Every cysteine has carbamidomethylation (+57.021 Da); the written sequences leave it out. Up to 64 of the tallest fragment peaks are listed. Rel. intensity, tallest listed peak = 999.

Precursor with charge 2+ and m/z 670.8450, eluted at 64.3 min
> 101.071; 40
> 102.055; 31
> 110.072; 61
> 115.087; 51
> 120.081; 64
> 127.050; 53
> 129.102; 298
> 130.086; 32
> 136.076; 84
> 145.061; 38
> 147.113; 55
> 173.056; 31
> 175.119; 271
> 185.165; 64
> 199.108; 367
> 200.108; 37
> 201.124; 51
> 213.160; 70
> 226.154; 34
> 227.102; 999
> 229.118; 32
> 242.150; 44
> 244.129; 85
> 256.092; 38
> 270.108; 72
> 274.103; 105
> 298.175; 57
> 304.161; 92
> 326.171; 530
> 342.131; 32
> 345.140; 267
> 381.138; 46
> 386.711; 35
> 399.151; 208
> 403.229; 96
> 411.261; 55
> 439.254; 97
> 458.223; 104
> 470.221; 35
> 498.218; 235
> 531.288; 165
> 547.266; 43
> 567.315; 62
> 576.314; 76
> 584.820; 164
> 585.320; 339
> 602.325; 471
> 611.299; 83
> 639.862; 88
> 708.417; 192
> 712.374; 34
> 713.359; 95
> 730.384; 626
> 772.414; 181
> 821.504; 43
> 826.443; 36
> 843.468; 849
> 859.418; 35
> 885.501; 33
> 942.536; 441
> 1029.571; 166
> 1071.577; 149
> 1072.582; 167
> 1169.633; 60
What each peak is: 175.119: y1 +R, 304.161: y2 +E, 403.229: y3 +V, 531.288: y4 +Q, 602.325: y5 +A, 730.384: y6 +Q, 843.468: y7 +L, 942.536: y8 +V, 1071.577: y9 +E, 584.820: y10(2+) +P, 173.056: b2 +GD, 270.108: b3 +P, 399.151: b4 +E, 498.218: b5 +V, 611.299: b6 +L, 712.374: y6-H2O, 713.359: y6-NH3, 826.443: y7-NH3, 381.138: b4-H2O, 145.061: a2, 470.221: a5, 185.165: internal VL-CO, 199.108: internal PE-CO, 201.124: internal EV-CO, 213.160: internal VL, 227.102: internal PE, 229.118: internal EV, 242.150: internal LQ, 326.171: internal PEV, 342.131: internal DPE, 439.254: internal PEVL, 567.315: internal PEVLQ, 101.071: imm Q, 102.055: imm E, 1072.582: y9 13C
ID: GDPEVLQAQVER (high)
Modifications: none
Formula: C56H93N17O21
Calculated monoisotopic mass: 1339.6732 Da
Precursor error: +1.7 ppm
Bond coverage: 10 of 11
Source protein: Transient receptor potential cation channel subfamily M member 4 (Trpm4, Q7TN37)
Taxon: Mus musculus
Observed mass: 1339.675 Da
Residues whose order the peaks leave open: G1-D2

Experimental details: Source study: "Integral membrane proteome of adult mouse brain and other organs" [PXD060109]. The origin of the sample is Mus musculus. The proteins had been digested by trypsin.